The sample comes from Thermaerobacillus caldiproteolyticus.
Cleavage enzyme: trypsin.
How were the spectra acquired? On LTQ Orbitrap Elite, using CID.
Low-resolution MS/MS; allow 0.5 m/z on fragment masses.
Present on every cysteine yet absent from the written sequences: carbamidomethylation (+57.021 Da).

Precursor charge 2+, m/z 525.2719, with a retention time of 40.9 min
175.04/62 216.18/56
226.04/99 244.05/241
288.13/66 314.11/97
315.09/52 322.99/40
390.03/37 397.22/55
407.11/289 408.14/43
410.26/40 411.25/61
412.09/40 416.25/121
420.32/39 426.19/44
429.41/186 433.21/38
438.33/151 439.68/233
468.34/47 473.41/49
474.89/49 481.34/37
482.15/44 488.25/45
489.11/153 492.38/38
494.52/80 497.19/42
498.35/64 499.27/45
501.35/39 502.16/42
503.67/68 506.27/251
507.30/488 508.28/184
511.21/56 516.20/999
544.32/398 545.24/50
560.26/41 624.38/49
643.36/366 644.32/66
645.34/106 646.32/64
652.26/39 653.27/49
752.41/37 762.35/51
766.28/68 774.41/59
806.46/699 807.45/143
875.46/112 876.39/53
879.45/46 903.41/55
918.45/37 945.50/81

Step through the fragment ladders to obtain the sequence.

Precursor m/z = 525.2719, charge = 2+, neutral mass = 1048.529 Da.

We read the y series from the C-terminus, starting from water plus a proton (19.018):
y1 175.04: +156.02 = R
y2 288.13: +113.09 = L/I
y3 416.25: +128.12 = K/Q
y4 544.32: +128.07 = K/Q
y5 643.36: +99.04 = V
y6 806.46: +163.10 = Y
Difference between MH+ and the last y ion: 243.08 = a gap that may be D + K/Q, or E + N, or G + W, or R + S (this step gives no order)

The b series is read from the N-terminus and starts from a proton (1.007):
b2 244.05: +243.04 = a gap that may be D + K/Q, or E + N, or G + W, or R + S (this step gives no order)
b3 407.11: +163.06 = Y
b4 506.27: +99.16 = V
b6 762.35: +256.08 = maybe K/Q + K/Q
b7 875.46: +113.11 = L/I
Final b -> MH+ less water: 156.07 = R

Reading, N- to C-terminus: (243.04 Da)YV(K/Q)(K/Q)LR (unresolved stretches are given as masses). Leu and Ile weigh the same, so both are written L.

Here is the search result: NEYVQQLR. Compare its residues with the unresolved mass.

243.04 = NE (calculated 243.086)
Total: 1048.530 Da calculated, 1048.529 Da from the precursor.

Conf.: 99%
Labelled peaks: 175.04 y_1; 288.13 y_2; 416.25 y_3; 544.32 y_4; 643.36 y_5; 806.46 y_6; 244.05 b_2; 407.11 b_3; 506.27 b_4; 762.35 b_6; 875.46 b_7; 918.45 y_7-17; 226.04 b_2-18; 390.03 b_3-17; 488.25 b_4-18; 489.11 b_4-17; 216.18 a_2; 516.20 precursor-18^2; 408.14 b_3 M+1; 545.24 y_4 M+1; 644.32 y_5 M+1; 807.45 y_6 M+1; 876.39 b_7 M+1